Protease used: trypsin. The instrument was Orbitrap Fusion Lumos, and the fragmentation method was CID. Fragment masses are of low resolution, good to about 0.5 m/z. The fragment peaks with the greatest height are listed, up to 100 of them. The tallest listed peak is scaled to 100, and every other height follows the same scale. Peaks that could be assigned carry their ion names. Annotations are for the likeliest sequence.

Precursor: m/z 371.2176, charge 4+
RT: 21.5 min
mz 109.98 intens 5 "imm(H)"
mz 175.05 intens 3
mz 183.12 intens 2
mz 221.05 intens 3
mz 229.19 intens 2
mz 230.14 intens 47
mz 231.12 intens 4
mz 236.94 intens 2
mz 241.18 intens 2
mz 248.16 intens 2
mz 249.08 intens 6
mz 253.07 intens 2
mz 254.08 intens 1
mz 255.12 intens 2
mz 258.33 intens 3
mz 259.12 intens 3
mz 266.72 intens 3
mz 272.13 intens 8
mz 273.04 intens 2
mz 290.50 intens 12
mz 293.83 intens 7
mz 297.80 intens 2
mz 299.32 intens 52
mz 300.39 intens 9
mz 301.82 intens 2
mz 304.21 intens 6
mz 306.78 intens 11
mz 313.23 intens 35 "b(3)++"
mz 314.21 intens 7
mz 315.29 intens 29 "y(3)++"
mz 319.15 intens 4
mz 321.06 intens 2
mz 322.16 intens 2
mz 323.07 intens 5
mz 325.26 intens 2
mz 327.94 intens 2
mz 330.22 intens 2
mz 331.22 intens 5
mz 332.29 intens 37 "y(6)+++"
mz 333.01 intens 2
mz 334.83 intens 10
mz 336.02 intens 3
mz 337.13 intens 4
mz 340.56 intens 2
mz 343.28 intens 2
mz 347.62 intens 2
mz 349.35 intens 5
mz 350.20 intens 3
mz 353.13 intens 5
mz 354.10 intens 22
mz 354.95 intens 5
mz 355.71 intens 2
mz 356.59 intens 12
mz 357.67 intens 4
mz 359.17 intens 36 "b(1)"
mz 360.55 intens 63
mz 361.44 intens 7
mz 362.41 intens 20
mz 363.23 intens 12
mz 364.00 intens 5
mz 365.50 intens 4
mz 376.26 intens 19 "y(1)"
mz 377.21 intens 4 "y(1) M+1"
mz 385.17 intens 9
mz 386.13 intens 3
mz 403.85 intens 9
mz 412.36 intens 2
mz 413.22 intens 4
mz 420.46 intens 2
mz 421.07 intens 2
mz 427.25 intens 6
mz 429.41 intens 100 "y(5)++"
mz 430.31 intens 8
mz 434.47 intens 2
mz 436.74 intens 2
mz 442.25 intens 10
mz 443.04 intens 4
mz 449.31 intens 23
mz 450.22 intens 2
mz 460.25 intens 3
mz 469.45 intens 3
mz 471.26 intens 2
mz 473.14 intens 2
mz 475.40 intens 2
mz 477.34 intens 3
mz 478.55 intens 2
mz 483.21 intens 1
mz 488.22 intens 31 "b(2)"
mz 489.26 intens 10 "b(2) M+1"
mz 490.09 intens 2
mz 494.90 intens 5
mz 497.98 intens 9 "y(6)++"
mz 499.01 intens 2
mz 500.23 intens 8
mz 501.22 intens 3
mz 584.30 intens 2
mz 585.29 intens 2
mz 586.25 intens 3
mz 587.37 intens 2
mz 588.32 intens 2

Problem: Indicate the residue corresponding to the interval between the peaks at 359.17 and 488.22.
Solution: The gap amounts to 129.05; the matching residue is glutamate (E) at residue mass 129.04.

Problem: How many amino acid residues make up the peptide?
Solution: Residue count: 8.

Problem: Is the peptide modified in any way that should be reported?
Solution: Yes. Modification entry: a TMT 6/10/11-plex tag on the N-terminus and a TMT 6/10/11-plex tag on K8.

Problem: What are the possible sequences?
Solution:
* [TMT6plex]-EEHDIPRK[TMT6plex] (confidence 0.98)

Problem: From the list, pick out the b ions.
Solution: b1, b2 and b3.